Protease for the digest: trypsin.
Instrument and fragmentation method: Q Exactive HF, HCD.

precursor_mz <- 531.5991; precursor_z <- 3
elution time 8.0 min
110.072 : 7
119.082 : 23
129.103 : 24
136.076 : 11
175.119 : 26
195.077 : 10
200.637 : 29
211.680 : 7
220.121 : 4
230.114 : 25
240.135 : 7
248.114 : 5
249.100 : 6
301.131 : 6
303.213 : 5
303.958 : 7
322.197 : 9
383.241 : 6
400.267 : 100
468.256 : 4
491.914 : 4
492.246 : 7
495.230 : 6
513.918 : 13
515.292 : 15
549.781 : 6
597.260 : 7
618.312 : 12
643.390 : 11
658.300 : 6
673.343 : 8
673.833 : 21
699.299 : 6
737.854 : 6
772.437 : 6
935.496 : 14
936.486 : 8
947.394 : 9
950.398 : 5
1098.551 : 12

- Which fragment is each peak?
  175.119 y1 +R
303.213 y2 +K
400.267 y3 +P
200.637 y3²⁺
515.292 y4 +D
643.390 y5 +K
322.197 y5²⁺
772.437 y6 +E
935.496 y7 +Y
468.256 y7²⁺
1098.551 y8 +Y
549.781 y8²⁺
618.312 y9²⁺ +H
230.114 b2 +TQ
495.230 b4 +QH
248.114 b4²⁺
658.300 b5 +Y
950.398 b7 +YE
597.260 b9²⁺ +KD
383.241 y3-NH3
673.343 y10-H2O²⁺
673.833 y10-NH3²⁺
737.854 y11-NH3²⁺
301.131 internal-HY
110.072 imm. H
136.076 imm. Y

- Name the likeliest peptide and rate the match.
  {"TQQHYYEKDPKR": "99%"}

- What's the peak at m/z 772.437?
  Peak m/z 772.437 -> y6: the last 6 residues (EKDPKR), charge 1+.

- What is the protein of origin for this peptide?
  Glycogen phosphorylase, muscle form (Pygm, Q9WUB3), residues 71 to 82; it is shared, with other genes numbering 1.

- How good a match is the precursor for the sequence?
  The m/z calculates to 531.5987, so the error is +0.7 ppm.